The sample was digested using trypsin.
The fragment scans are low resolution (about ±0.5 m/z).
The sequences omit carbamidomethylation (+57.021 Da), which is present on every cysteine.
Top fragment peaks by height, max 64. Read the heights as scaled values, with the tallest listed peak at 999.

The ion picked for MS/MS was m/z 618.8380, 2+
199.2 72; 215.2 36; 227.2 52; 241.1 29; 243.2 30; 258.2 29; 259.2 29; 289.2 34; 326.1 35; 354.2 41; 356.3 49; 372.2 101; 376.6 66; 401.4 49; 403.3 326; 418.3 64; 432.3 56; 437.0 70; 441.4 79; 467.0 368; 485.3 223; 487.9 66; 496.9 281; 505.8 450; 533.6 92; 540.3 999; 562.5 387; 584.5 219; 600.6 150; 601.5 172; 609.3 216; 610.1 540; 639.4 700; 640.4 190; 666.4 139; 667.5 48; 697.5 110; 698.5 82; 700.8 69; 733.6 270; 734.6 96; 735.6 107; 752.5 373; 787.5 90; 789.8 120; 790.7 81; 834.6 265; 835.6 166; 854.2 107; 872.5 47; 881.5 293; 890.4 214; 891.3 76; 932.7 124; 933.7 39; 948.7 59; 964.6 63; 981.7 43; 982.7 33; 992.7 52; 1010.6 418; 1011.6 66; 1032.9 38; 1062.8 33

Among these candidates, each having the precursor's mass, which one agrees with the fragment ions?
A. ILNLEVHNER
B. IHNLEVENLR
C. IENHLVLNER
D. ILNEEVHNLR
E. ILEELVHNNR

Choice E (ILEELVHNNR).

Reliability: confident, 99%
Ion assignments:
m/z 540.3: y4
m/z 639.4: y5
m/z 610.1: parent-H2O²⁺
m/z 505.8: y8²⁺
m/z 1010.6: y8
m/z 562.5: y9²⁺
m/z 752.5: y6
m/z 403.3: y3
m/z 881.5: y7
m/z 496.9: y8-H2O²⁺
m/z 834.6: b7
m/z 485.3: b4
m/z 640.4: y5 isotope
m/z 835.6: b7 isotope
m/z 697.5: b6
m/z 441.4: y7²⁺
m/z 199.2: a2
m/z 1011.6: y8 isotope
m/z 948.7: b8
m/z 992.7: y8-H2O
m/z 227.2: b2
m/z 356.3: b3
m/z 289.2: y2
m/z 1062.8: b9